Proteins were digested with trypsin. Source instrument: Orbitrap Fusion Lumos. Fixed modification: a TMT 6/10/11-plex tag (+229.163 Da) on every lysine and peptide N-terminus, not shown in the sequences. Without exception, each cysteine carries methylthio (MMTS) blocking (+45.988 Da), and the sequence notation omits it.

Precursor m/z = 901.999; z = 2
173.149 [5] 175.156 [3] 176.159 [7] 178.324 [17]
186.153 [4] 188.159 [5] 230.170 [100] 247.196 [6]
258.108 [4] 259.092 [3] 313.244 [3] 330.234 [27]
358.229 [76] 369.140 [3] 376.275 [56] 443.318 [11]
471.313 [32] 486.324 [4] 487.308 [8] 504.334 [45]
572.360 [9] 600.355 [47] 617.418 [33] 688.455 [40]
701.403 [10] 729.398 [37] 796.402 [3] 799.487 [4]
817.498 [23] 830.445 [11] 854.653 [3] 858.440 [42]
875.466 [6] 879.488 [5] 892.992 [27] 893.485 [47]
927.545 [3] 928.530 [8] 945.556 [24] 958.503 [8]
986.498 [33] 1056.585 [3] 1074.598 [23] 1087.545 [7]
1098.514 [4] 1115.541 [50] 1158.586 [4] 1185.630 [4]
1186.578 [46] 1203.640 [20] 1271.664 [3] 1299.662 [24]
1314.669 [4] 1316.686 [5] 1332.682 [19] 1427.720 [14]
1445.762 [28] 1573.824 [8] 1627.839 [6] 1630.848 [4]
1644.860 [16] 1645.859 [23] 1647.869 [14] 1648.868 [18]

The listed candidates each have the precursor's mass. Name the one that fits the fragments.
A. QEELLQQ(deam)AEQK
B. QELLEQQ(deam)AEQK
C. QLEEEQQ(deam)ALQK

C fits best. Ion types: b and y; matched: 8 for A, 8 for B and 20 for C.

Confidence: 99%
Marked peaks: 230.170 [tag ion]; 258.108 [internal-EQ]; 259.092 [internal-EE]; 330.234 [a1+]; 358.229 [b1+]; 376.275 [y1+]; 443.318 [a2+]; 471.313 [b2+]; 486.324 [y2-H2O+]; 487.308 [y2-NH3+]; 504.334 [y2+]; 572.360 [a3+]; 600.355 [b3+]; 617.418 [y3+]; 688.455 [y4+]; 701.403 [a4+]; 729.398 [b4+]; 817.498 [y5+]; 830.445 [a5+]; 858.440 [b5+]; 892.992 [precursor-H2O++]; 893.485 [precursor-NH3++]; 928.530 [y6-NH3+]; 945.556 [y6+]; 958.503 [a6+]; 986.498 [b6+]; 1056.585 [y7-H2O+]; 1074.598 [y7+]; 1087.545 [a7+]; 1098.514 [b7-NH3+]; 1115.541 [b7+]; 1158.586 [a8+]; 1185.630 [y8-H2O+]; 1186.578 [b8+]; 1203.640 [y8+]; 1271.664 [a9+]; 1299.662 [b9+]; 1314.669 [y9-H2O+]; 1332.682 [y9+]; 1427.720 [b10+]; 1445.762 [y10+]